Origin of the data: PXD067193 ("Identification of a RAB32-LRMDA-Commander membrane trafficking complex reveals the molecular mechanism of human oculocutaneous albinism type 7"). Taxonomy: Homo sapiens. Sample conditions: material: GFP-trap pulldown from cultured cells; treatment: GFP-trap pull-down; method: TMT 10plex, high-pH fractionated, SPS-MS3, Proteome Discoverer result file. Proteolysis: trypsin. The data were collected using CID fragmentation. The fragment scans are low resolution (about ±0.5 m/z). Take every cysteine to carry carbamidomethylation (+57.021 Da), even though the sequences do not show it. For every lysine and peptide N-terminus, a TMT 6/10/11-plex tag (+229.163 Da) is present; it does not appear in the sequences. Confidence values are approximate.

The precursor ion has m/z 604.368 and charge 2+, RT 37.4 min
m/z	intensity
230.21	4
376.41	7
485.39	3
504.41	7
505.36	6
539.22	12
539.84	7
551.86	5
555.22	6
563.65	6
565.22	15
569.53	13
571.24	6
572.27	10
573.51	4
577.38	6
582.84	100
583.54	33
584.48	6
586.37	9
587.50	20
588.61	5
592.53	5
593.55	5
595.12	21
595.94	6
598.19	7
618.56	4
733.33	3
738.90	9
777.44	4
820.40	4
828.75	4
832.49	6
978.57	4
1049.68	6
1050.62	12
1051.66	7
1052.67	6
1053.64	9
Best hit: GTTTIEK
Est. probability: 90%
Mods: only the fixed ones; Cleavages seen: 3 of 6; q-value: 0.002; From protein: Kelch-like protein 4 (KLHL4, Q9C0H6); Residues: 442-448; Precursor neutral mass: 1206.721 Da; Order not fixed by the main ion series: G1-T2, I5-E6
Identified fragments: y1 376.41 | b4-H2O 572.27 | precursor-H2O++ 595.12 | y3 618.56 | y5 820.40 | b6 832.49